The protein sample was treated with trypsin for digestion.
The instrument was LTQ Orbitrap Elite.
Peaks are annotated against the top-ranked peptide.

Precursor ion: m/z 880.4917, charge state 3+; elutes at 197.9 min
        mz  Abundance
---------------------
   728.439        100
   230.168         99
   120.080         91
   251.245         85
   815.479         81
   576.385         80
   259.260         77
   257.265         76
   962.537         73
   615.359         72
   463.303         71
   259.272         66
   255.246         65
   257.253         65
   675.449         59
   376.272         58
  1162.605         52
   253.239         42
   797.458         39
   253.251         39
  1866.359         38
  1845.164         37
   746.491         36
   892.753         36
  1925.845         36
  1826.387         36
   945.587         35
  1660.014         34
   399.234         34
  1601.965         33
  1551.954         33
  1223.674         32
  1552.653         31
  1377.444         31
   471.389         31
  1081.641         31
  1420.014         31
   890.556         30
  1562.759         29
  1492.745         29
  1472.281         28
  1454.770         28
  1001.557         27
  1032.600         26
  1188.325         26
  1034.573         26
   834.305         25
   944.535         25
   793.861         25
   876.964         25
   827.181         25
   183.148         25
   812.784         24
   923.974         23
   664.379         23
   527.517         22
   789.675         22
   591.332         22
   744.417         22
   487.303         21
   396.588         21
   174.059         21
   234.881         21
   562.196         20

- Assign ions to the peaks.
  b4	728.439
cleaved tag	230.168
F immonium	120.080
b5	815.479
y3	576.385
b6	962.537
b3	615.359
y2	463.303
y4	675.449
y1	376.272
b8	1162.605
b5-H2O	797.458
y5	746.491
y8	945.587
b5-H2O^2+	399.234
b6-H2O	944.535
b2	487.303

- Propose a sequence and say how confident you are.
  [Acetyl]-SK[TMT6plex]QLSFAENFALSGAAAVISK[TMT6plex], 99%

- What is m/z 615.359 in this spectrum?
  The m/z 615.359 peak is b3, meaning the first 3 residues (SKQ), charge 1+.

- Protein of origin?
  ADP/ATP translocase (MGAL_10B012675, A0A8B6GV47), residues 2 to 22.

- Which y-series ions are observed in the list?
  y1, y2, y3, y4, y5 and y8.